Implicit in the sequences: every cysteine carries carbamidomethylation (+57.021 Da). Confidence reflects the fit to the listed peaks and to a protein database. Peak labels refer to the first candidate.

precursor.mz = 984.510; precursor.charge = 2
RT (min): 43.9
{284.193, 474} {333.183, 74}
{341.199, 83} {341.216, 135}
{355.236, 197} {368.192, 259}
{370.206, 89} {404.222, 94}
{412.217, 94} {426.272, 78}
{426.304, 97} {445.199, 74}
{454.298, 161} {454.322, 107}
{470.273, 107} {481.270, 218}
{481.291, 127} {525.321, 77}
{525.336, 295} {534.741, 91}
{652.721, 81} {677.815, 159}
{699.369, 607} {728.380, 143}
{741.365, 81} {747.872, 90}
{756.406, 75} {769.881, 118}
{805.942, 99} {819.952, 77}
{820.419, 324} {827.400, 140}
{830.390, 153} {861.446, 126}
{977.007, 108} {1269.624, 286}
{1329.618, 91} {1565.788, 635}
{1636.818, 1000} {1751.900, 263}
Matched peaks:
699.369 → y7
1329.618 → y13
284.193 → b3 +LAV
454.298 → b5 +VA
525.336 → b6 +A
1269.624 → b14
1565.788 → b17 +PAQ
1636.818 → b18 +A
426.304 → a5
341.216 → internal AVVA
368.192 → internal PAQA
First choice: LAVVAAGGTGGHMFPAQALAE [85%]
Molecular formula: C87H138N24O26S
Calculated mass: 1966.9935 Da
Intensity explained: 53%
Cleavages seen: 7 of 20
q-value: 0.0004
Specificity: one end was not made by the enzyme
Residues whose order the peaks leave open: L1-V3, V4-A5, T9-F14, P15-Q17, L19-E21

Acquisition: The sample was sourced from Caulobacter vibrioides NA1000. Conditions of this sample: strain: NA1000; medium: PYE. The protease used was trypsin. Instrument = timsTOF Pro.